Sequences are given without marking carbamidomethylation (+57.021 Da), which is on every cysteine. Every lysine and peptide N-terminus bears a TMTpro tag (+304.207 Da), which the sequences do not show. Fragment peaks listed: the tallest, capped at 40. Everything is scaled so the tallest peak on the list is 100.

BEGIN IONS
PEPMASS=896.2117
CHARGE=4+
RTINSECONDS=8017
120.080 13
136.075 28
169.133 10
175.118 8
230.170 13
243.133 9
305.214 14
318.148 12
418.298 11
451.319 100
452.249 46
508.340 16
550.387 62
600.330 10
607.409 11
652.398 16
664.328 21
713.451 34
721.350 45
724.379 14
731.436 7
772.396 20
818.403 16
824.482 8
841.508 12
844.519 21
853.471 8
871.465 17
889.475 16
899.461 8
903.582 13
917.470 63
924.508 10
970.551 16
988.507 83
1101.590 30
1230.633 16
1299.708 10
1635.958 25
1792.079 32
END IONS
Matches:
* M(+15.99)PDGPVALEESYSAVM(+15.99)GIVTEVEQYVK: secure
Modified residues: oxidation on M1 and oxidation on M16 | Elemental formula: C146[13C]14H255N31[15N]4O52S2 | Monoisotopic mass: 3580.8178 Da | Mass error: -0.0 ppm | Intensity explained: 73% | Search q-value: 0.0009 | Organism: Mus musculus | Residues the ladder does not order: P2-D3, E10-V19, T20-V22
Marked peaks: 136.08 -> Y immonium, 243.13 -> internal-LE, 305.21 -> whole tag, 318.15 -> internal-AVM(+15.99), 451.32 -> y1, 452.25 -> b1, 550.39 -> y2, 600.33 -> b3-CH4SO, 664.33 -> b3, 713.45 -> y3, 721.35 -> b4, 818.40 -> b5, 824.48 -> y4-NH3, 841.51 -> y4, 853.47 -> b6-CH4SO, 889.48 -> a6, 899.46 -> b6-H2O, 917.47 -> b6, 924.51 -> b7-CH4SO, 970.55 -> y5, 988.51 -> b7, 1101.59 -> b8, 1230.63 -> b9, 1299.71 -> y8

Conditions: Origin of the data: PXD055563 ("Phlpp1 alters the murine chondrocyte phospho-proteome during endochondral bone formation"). The analysed material came from Mus musculus. Recorded for this sample: material: chondrocytes; extract: total protein (unenriched); fraction: 12. Protein digestion was performed with trypsin. Instrument for these spectra: Orbitrap Fusion Lumos.